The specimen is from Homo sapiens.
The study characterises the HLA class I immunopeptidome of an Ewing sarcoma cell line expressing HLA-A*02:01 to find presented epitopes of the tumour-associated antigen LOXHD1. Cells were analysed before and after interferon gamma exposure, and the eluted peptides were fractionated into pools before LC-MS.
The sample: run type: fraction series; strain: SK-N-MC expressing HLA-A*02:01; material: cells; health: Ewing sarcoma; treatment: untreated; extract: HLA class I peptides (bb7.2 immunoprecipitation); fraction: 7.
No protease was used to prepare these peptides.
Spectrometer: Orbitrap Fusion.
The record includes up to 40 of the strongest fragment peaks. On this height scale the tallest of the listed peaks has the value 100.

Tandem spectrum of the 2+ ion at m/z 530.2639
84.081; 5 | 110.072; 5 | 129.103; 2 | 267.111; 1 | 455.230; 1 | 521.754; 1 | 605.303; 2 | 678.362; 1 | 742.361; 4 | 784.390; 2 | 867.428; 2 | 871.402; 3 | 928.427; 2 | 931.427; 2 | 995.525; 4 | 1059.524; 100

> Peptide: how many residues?
9 residues in total.

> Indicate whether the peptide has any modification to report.
Yes. Modification list: oxidation on M2.

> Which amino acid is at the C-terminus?
Leucine or isoleucine, written L/I.

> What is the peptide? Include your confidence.
KM(+15.99)SLEHEGL
Confidence: 99%

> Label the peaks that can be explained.
84.08: Imm-K-NH3, 110.07: Imm-H, 455.23: y4, 521.75: precursor-NH3^2, 605.30: b5, 678.36: b6-CH4SO, 742.36: b6, 784.39: y7, 867.43: y8-CH4SO, 871.40: b7, 928.43: b8, 931.43: y8, 1059.52: precursor

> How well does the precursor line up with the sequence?
The theoretical m/z is 530.2606, which gives an error of +6.2 ppm.